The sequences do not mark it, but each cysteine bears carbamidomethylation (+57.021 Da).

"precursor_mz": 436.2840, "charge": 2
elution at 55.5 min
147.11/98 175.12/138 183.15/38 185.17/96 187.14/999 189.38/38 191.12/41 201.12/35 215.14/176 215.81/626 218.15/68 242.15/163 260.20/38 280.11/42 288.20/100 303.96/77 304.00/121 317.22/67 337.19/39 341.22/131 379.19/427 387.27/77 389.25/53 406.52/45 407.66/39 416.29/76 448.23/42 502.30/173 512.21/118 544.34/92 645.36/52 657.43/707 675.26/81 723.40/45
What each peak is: y1 at 147.11 | a2 at 187.14 | y2-NH3 at 201.12 | b2 at 215.14 | y2 at 218.15 | int LQ at 242.15 | y3 at 317.22 | int LQV at 341.22 | y4 at 416.29 | y6 at 657.43
Putative IDs: {"TILQVVAK": 0.99}
PTMs: none; Molecular formula: C40H74N10O11; Mass error: -0.5 ppm; Intensity explained: 49%; Bonds covered: 5 of 7; Protein match: Semaphorin-4D (SEMA4D, A0A3Q1LQU8); Observed mass: 870.553 Da; Residues the ladder does not order: T1-I2, L3-Q4

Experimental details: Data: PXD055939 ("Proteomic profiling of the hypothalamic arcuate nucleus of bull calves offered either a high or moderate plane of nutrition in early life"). Organism: Bos taurus. Conditions of this sample: material: hypothalamic arcuate nucleus. Protease for the digest: trypsin. Setup: Q Exactive HF, HCD.